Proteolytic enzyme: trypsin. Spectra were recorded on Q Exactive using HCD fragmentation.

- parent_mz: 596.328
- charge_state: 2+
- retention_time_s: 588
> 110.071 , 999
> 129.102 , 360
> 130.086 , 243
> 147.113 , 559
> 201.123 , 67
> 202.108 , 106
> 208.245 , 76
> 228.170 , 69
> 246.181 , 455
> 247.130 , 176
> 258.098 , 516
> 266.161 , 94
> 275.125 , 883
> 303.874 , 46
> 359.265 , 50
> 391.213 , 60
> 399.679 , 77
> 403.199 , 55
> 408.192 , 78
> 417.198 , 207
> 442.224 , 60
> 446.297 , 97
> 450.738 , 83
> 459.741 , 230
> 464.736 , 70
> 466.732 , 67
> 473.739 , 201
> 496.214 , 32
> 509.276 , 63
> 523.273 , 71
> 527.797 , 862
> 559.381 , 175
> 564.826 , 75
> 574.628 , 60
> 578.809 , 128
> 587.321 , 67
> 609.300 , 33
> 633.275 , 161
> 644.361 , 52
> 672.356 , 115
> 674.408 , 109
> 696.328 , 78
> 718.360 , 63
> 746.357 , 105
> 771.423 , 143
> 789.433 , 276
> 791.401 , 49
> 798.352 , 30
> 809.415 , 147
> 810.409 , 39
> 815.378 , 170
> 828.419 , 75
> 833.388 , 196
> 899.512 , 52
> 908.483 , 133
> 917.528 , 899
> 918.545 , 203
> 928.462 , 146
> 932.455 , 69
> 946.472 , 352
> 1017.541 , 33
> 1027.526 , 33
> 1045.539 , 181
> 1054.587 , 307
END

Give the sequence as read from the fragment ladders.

Neutral mass 1190.641 Da (precursor m/z 596.328, 2+).

Start at 19.018 (water plus a proton) and follow the y series from the C-terminus:
y1 147.113: +128.095 = K
y2 246.181: +99.068 = V
y3 359.265: +113.084 = L/I
y4 446.297: +87.032 = S
y5 559.381: +113.084 = L/I
y6 674.408: +115.027 = D
y7 789.433: +115.025 = D
y8 917.528: +128.095 = K
y9 1054.587: +137.059 = H
Gap between the last y ion and the whole peptide (MH+): 137.06 = H

b ladder, read from the N-terminal end, beginning with a proton (1.007):
b2 275.125: +274.118 = perhaps H + H
b 633.275: +358.150 = an open gap
b 746.357: +113.082 = L/I
b 833.388: +87.031 = S
b 946.472: +113.084 = L/I
b 1045.539: +99.067 = V
From the last b ion up to MH+ less water: 128.10 = K

So the match is HHKDDISIVK, and its mass works out to 1190.641 Da. The ladders do not distinguish L from I.

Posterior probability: 99%
Identified fragments: 147.11 y1, 246.18 y2, 359.27 y3, 446.30 y4, 559.38 y5, 674.41 y6, 789.43 y7, 917.53 y8, 1054.59 y9, 527.80 y9++, 275.13 b2, 633.28 b5, 746.36 b6, 833.39 b7, 417.20 b7++, 946.47 b8, 473.74 b8++, 1045.54 b9, 523.27 b9++, 129.10 y1-H2O, 130.09 y1-NH3, 228.17 y2-H2O, 771.42 y7-H2O, 899.51 y8-H2O, 815.38 b7-H2O, 408.19 b7-H2O++, 928.46 b8-H2O, 464.74 b8-H2O++, 1027.53 b9-H2O, 247.13 a2, 718.36 a6, 1017.54 a9, 587.32 prec-H2O++, 201.12 internal IS, 266.16 internal HK, 496.21 internal HKDD, 110.07 Imm-H